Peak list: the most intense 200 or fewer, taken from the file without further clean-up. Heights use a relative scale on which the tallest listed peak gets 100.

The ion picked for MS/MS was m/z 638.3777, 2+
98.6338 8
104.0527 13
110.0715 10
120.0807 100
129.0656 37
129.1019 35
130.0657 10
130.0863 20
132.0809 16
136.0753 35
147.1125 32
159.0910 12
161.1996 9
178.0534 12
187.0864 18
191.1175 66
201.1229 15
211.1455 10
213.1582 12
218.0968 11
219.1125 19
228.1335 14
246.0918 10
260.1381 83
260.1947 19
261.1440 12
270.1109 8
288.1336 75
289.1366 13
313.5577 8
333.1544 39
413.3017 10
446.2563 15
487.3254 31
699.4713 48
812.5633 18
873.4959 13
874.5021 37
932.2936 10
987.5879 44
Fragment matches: 147.1125 = y1, 260.1947 = y2, 487.3254 = y5, 699.4713 = y7, 812.5633 = y8, 219.1125 = b2, 333.1544 = b3, 129.1019 = y1-H2O, 130.0863 = y1-NH3, 191.1175 = a2, 213.1582 = internal IV, 218.0968 = internal NM-CO, 228.1335 = internal LGG, 246.0918 = internal NM, 104.0527 = imm. M, 120.0807 = imm. F
Hits: {"AFNMIVLGGLLK": "99%"}
PTMs: none | Calculated mass: 1274.7421 Da | Share of listed intensity explained: 48% | Cleavages seen: 7 of 11 | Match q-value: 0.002 | Neutral mass: 1274.741 Da | Residues the ladder does not order: A1-F2, V6-L7, G8-L10

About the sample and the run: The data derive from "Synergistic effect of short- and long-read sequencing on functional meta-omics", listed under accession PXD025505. Sample details: organism: human gut metagenome; material: feces; clinical group: healthy; extract: protein fraction from sequential DNA/RNA/protein extraction, in-gel tryptic digest. Digestion enzyme: trypsin. Instrument | Q Exactive HF.